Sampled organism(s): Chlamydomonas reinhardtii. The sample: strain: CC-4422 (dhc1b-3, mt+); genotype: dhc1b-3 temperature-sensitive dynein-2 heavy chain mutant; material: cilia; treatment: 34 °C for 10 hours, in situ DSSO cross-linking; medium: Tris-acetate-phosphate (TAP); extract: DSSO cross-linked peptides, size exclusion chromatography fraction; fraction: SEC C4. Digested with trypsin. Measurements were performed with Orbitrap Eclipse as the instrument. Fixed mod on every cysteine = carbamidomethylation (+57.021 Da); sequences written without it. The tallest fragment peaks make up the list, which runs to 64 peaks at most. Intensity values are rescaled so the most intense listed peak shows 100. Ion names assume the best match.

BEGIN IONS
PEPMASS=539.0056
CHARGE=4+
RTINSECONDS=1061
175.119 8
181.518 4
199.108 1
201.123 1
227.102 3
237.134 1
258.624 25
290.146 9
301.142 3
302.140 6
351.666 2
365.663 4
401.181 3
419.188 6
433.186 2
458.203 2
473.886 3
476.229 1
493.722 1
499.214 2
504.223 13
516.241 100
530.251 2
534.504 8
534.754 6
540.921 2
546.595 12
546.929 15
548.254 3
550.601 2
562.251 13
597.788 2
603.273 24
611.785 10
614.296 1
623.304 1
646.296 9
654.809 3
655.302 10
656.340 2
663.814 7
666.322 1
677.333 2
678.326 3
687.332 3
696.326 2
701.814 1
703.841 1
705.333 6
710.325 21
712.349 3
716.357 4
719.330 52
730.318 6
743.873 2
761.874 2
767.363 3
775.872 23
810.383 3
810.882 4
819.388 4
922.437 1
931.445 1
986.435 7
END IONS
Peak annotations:
m/z 175.119: y1
m/z 290.146: y2
m/z 419.188: y3
m/z 516.241: y4
m/z 258.624: y4^2
m/z 603.273: y5
m/z 302.140: y5^2
m/z 716.357: y6
m/z 931.445: y8
m/z 712.349: y13^2
m/z 550.601: y15^3
m/z 433.186: b3
m/z 504.223: b4
m/z 301.142: b5^2
m/z 730.318: b6
m/z 365.663: b6^2
m/z 401.181: b7^2
m/z 458.203: b8^2
m/z 986.435: b9
m/z 493.722: b9^2
m/z 562.251: b10^2
m/z 611.785: b11^2
m/z 655.302: b12^2
m/z 719.330: b13^2
m/z 775.872: b14^2
m/z 819.388: b15^2
m/z 546.595: b15^3
m/z 499.214: y4-17
m/z 703.841: y13-17^2
m/z 666.322: b6-64
m/z 922.437: b9-64
m/z 646.296: b12-18^2
m/z 710.325: b13-18^2
m/z 767.363: b14-17^2
m/z 810.383: b15-18^2
m/z 810.882: b15-17^2
m/z 476.229: a4
m/z 534.504: precursor-18^4
m/z 534.754: precursor-17^4
m/z 199.108: internal PE-28
m/z 201.123: internal LS
m/z 227.102: internal PE
m/z 237.134: internal HV
m/z 546.929: b15^3 iso1
Proposed sequence: M(+15.99)REAPEANAHVSQLSPEDR (very strong)
PTMs: oxidation on M1
Chemical formula: C87H141N29O33S
Precursor error: -1.6 ppm
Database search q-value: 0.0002
Precursor neutral mass: 2151.993 Da
Residues whose order the peaks leave open: M1-E3